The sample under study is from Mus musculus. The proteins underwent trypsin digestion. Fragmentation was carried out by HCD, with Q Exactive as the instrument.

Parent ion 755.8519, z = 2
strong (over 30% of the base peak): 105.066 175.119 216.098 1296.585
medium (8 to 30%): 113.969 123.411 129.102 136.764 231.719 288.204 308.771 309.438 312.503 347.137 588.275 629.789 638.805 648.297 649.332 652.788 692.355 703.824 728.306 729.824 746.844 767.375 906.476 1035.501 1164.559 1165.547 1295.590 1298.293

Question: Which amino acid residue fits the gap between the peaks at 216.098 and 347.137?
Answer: Measured gap 131.039 versus residue mass 131.040: a match to methionine (M).

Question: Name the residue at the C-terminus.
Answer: R = arginine.

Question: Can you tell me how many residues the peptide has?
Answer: Peptide length = 12 residues.

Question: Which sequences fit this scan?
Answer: SQMEEEKTEMIR
Confidence: secure

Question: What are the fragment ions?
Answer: 175.119 y1 | 216.098 b2 | 288.204 y2 | 347.137 b3 | 648.297 y10 2+ | 649.332 y5 | 703.824 y11-NH3 2+ | 746.844 prec-H2O 2+ | 906.476 y7 | 1035.501 y8 | 1164.559 y9 | 1295.590 y10 | 1296.585 y10 M+1

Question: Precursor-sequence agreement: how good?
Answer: theoretical_mz=755.8474; error=+5.9 ppm.

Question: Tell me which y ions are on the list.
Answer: y1, y2, y5, y7, y8, y9 and y10.

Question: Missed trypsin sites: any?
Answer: 1 altogether: after K7.